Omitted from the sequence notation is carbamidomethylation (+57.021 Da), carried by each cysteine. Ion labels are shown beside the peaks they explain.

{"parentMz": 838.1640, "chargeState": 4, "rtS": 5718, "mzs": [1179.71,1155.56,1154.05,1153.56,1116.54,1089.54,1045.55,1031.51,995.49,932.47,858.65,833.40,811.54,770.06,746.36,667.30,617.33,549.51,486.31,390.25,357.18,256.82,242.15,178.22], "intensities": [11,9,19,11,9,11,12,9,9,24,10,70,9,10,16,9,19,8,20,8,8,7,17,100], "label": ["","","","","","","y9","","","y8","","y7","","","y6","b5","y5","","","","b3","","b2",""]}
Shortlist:
#1 LQDFYDSTAGK(+114.04)FNHPEIVQLVSELEAER: fairly high, 90%
Elemental formula: C148H225N39O50
Monoisotopic mass: 3348.6262 Da
Matched intensity: 40%
Taxon: Homo sapiens
Measured neutral mass: 3348.627 Da

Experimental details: Species sampled: Homo sapiens. Proteolytic enzyme: trypsin. Setup: Orbitrap Fusion Lumos, HCD.